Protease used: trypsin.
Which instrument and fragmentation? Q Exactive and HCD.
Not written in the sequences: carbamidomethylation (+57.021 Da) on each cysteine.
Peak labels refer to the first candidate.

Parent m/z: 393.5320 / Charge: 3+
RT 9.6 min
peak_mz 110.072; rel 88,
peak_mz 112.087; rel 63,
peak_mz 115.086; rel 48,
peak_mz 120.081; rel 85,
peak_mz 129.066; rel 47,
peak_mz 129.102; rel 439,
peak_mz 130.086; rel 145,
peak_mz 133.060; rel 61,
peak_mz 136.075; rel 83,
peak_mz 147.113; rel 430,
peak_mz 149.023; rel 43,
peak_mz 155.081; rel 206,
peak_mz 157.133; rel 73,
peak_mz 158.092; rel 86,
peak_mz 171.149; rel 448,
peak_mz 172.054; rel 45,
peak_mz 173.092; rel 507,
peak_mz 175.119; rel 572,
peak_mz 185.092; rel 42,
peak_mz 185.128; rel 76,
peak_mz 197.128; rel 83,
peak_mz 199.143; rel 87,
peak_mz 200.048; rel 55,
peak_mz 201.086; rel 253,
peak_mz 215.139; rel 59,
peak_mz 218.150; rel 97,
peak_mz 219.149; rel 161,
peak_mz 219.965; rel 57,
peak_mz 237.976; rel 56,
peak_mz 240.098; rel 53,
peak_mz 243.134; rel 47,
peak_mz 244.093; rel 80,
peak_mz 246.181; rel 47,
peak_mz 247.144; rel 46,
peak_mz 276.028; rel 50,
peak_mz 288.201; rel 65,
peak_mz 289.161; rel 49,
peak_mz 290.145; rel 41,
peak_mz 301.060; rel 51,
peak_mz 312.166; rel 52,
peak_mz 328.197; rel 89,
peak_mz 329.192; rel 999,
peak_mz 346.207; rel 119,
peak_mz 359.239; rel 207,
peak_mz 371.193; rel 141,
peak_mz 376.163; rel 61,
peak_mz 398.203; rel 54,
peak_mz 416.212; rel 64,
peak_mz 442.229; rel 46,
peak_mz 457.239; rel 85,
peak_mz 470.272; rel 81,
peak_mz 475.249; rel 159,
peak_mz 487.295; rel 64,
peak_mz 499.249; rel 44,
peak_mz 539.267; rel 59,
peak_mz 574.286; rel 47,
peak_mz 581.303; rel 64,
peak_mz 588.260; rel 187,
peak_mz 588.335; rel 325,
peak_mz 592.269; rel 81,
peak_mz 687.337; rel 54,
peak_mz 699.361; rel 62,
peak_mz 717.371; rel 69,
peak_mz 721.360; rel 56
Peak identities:
112.087	Imm-R-17
158.092	y1-17
175.119	y1
288.201	y2
359.239	y3
398.203	b4-18
416.212	b4
470.272	y4-17
487.295	y4
499.249	b5-64
539.267	y9(2+)
Rank 1: TKGEM(ox)EQALR - secure, 99%
Modified residues: oxidation on M5
Calculated mass: 1177.5761 Da
Error: -1.7 ppm
Matched intensity: 16%
Neutral mass: 1177.574 Da
Order not fixed by the main ion series: K2-E4, M5-E6